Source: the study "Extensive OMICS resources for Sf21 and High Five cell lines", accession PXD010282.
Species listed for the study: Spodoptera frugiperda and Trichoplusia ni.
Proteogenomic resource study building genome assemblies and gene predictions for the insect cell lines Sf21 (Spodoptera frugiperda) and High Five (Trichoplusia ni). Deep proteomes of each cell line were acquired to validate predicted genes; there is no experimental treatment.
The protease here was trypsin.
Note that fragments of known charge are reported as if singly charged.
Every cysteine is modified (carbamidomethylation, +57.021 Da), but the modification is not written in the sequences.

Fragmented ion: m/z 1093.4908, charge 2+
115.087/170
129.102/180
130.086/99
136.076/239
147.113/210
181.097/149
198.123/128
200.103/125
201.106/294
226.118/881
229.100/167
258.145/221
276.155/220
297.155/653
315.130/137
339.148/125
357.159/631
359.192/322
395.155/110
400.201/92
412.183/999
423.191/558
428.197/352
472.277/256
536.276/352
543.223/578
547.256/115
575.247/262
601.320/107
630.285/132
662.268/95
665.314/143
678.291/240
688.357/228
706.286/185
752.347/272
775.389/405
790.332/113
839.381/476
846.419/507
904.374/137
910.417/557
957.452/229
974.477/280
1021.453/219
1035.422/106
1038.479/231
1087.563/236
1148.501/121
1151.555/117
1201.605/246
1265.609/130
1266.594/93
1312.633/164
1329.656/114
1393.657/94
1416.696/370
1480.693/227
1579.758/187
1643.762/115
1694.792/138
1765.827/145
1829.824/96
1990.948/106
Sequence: MPQADYSQNLQASSELM[+15.9949]EK
Probability correct: 99%
Modified residues: oxidation on M17 | Molecular formula: C90H144N24O35S2 | Mass error: +0.1 ppm | Matched intensity: 86% | Bonds covered: 17 of 18 | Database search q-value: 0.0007 | Observed mass: 2184.967 Da
Annotated peaks: 147.113 [y1] | 276.155 [y2] | 423.191 [y3] | 536.276 [y4] | 665.314 [y5] | 752.347 [y6] | 839.381 [y7] | 910.417 [y8] | 1038.479 [y9] | 1151.555 [y10] | 1265.609 [y11] | 1393.657 [y12] | 1480.693 [y13] | 1643.762 [y14] | 1829.824 [y16] | 229.100 [b2] | 357.159 [b3] | 428.197 [b4] | 543.223 [b5] | 706.286 [b6] | 1035.422 [b9] | 1148.501 [b10] | 129.102 [y1-H2O] | 130.086 [y1-NH3] | 258.145 [y2-H2O] | 359.192 [y3-CH4SO] | 472.277 [y4-CH4SO] | 601.320 [y5-CH4SO] | 846.419 [y8-CH4SO] | 974.477 [y9-CH4SO] | 1021.453 [y9-NH3] | 1087.563 [y10-CH4SO] | 1201.605 [y11-CH4SO] | 1329.656 [y12-CH4SO] | 1416.696 [y13-CH4SO] | 1579.758 [y14-CH4SO] | 1694.792 [y15-CH4SO] | 1765.827 [y16-CH4SO] | 339.148 [b3-H2O] | 201.106 [a2] | 400.201 [a4] | 678.291 [a6] | 198.123 [int(PQ-CO)] | 200.103 [int(QA)] | 226.118 [int(PQ)] | 297.155 [int(PQA)] | 315.130 [int(QAD)] | 412.183 [int(PQAD)] | 575.247 [int(PQADY)] | 136.076 [imm Y]